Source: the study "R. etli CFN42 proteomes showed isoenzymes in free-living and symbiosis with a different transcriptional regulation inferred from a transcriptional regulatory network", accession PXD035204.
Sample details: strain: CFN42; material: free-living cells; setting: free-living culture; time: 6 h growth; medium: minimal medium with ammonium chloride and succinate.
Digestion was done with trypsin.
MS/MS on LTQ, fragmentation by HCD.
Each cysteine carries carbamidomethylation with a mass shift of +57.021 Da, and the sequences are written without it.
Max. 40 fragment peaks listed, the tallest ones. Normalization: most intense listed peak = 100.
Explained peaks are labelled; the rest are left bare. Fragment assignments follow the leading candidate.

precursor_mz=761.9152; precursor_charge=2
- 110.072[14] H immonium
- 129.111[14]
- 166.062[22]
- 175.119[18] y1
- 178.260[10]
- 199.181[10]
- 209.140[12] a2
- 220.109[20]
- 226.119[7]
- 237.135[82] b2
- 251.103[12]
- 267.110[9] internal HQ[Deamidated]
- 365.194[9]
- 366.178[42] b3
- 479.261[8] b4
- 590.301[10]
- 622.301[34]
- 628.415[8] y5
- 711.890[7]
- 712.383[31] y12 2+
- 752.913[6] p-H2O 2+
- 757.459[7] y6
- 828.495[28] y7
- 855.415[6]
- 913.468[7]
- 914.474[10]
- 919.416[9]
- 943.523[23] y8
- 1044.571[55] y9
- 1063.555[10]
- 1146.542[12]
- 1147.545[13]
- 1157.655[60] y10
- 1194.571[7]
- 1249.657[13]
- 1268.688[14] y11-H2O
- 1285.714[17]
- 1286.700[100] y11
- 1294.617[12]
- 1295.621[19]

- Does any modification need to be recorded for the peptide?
  Yes. What should be reported: deamidation on Q3.

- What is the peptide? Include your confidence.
  VHQ[Deamidated]LTDAEVLQIR (prob. 99%)

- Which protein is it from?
  Small ribosomal subunit protein uS13 (rpsM, Q2K9J4), residues 45 to 57.

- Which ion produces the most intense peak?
  The peak at m/z 1286.700 is assigned to y11, which represents the last 11 residues (QLTDAEVLQIR), charge 1+.

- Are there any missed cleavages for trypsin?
  No missed cleavages.

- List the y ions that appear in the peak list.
  y1, y5, y6, y7, y8, y9, y10, y11 and y12.